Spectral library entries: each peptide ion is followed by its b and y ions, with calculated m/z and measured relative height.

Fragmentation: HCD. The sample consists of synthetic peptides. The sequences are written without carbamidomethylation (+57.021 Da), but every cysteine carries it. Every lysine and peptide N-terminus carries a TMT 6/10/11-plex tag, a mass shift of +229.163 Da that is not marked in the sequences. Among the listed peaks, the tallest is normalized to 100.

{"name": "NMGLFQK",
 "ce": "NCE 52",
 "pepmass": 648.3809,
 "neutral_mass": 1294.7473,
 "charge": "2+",
 "peakList": [[344.213, 100, "b1"], [376.276, 32, "y1"], [475.254, 35, "b2"], [504.334, 8, "y2"], [532.275, 73, "b3"], [645.359, 17, "b4"], [651.403, 4, "y3"], [792.428, 3, "b5"]]}

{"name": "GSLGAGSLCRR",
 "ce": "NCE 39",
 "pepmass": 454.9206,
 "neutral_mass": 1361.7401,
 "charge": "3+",
 "peakList": [[166.114, 3, "y2++"], [175.119, 48, "y1"], [246.129, 4, "y3++"], [287.192, 6, "b1"], [302.671, 4, "y4++"], [331.220, 3, "y2"], [346.187, 5, "y5++"], [374.224, 48, "b2"], [374.698, 6, "y6++"], [410.216, 5, "y7++"], [438.727, 10, "y8++"], [487.308, 24, "b3"], [491.251, 5, "y3"], [495.269, 6, "y9++"], [538.785, 8, "y10++"], [544.329, 100, "b4"], [594.821, 16, "b10++"], [604.335, 59, "y4"], [615.366, 17, "b5"], [672.388, 21, "b6"], [691.367, 1, "y5"], [748.388, 2, "y6"], [759.420, 12, "b7"], [872.504, 2, "b8"], [876.447, 1, "y8"], [1032.535, 2, "b9"]]}

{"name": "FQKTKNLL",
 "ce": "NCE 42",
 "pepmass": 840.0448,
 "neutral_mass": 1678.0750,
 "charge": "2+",
 "peakList": [[377.239, 100, "b1"], [505.297, 77, "b2"], [651.929, 9, "y7++"], [660.934, 28, "b5++"], [716.487, 41, "y4"], [717.955, 81, "b6++"], [774.497, 20, "b7++"], [817.534, 44, "y5"], [862.555, 60, "b3"], [963.603, 27, "b4"], [1174.792, 18, "y6"], [1302.851, 13, "y7"]]}

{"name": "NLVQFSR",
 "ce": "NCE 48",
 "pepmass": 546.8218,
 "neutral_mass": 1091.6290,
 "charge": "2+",
 "peakList": [[175.119, 73, "y1"], [262.151, 14, "y2"], [344.213, 97, "b1"], [409.219, 8, "y3"], [457.297, 100, "b2"], [537.278, 6, "y4"], [556.366, 43, "b3"], [636.346, 5, "y5"], [684.424, 15, "b4"], [749.430, 5, "y6"]]}